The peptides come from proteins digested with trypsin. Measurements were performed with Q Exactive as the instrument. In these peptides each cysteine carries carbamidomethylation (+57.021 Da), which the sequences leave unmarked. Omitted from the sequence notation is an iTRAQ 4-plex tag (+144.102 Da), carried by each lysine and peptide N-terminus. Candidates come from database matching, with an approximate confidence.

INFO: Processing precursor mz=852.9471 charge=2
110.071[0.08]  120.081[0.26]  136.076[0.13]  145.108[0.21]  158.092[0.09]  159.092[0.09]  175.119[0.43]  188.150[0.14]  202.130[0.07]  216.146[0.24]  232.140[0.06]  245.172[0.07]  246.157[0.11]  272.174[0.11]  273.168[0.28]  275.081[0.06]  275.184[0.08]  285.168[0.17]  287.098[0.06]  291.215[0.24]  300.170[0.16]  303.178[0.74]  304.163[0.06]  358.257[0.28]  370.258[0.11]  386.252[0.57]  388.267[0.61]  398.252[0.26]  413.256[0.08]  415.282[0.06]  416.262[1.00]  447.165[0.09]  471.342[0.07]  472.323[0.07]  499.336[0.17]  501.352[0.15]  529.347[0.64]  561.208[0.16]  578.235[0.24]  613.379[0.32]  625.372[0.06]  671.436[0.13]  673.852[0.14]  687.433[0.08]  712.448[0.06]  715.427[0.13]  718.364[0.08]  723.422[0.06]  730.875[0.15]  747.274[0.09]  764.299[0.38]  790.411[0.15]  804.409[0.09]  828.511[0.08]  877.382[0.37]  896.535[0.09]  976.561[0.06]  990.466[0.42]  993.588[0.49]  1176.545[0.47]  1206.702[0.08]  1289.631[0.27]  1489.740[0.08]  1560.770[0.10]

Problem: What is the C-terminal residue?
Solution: It is arginine (R).

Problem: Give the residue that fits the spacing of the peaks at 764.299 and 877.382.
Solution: The gap equals 113.083 and corresponds to leucine or isoleucine (L/I), which has a residue mass of 113.084.

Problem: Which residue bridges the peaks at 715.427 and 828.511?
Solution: Gap: 113.084 | Match: leucine or isoleucine (L/I) | Residue mass: 113.084

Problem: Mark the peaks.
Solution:
ion	m/z
y1	175.119
y2	304.163
y4	578.235
y6	764.299
y7	877.382
y8	990.466
y9	1176.545
y10	1289.631
y12	1489.740
b1	216.146
b2	303.178
b3	416.262
b4	529.347
b5	715.427
b6	828.511
y1-NH3	158.092
y3-NH3	447.165
y4-NH3	561.208
y6-NH3	747.274
b2-H2O	285.168
b3-H2O	398.252
a1	188.150
a2	275.184
a3	388.267
a4	501.352
a5	687.433
LW-CO internal	272.174
NC internal	275.081
LW internal	300.170
ILW internal	413.256
immonium W	159.092
tag ion	145.108

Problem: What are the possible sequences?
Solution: ASILWLIGENCER
How sure: 0.99
Also possible: nothing close